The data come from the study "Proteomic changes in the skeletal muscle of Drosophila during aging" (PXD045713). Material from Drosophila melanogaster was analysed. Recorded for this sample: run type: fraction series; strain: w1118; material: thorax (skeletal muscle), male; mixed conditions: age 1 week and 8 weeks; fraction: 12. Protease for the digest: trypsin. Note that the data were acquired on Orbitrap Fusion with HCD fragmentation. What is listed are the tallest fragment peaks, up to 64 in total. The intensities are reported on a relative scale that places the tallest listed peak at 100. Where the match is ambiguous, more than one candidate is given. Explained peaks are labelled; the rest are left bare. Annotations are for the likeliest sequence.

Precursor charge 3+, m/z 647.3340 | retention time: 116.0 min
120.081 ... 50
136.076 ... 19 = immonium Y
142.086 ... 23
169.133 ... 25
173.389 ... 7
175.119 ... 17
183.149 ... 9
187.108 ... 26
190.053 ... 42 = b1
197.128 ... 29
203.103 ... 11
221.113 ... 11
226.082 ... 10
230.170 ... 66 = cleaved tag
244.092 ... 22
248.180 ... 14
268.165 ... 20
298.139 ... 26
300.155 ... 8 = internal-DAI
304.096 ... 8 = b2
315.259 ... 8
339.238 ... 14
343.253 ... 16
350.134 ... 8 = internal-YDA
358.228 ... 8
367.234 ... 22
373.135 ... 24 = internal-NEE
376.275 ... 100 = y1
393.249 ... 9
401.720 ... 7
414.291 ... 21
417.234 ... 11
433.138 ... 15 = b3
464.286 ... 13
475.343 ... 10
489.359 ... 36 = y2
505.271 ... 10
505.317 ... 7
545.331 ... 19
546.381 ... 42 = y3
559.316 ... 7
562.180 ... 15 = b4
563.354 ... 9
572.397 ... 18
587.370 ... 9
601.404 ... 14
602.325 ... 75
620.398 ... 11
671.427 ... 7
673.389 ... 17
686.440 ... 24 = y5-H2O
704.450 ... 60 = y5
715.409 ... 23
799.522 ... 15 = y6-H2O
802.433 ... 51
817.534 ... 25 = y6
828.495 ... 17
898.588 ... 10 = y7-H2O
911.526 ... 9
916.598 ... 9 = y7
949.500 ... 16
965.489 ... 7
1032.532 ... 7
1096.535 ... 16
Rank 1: (ac)-M(ox)NEEYDAIVLGTGLK(tmt)
Probability: 99%
Molecular formula: C82[13C]4H139N18[15N]O29S
Calculated monoisotopic mass: 1938.9811 Da
Error: -0.5 ppm
Intensity explained: 40%
Bonds covered: 10 of 14
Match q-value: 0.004
Protein: Rab GDP dissociation inhibitor (Gdi, Q9VLB7)
Location: 1-15
Taxon: Drosophila melanogaster
Neutral mass: 1938.980 Da
Residues the ladder does not order: Y5-I8, G11-T12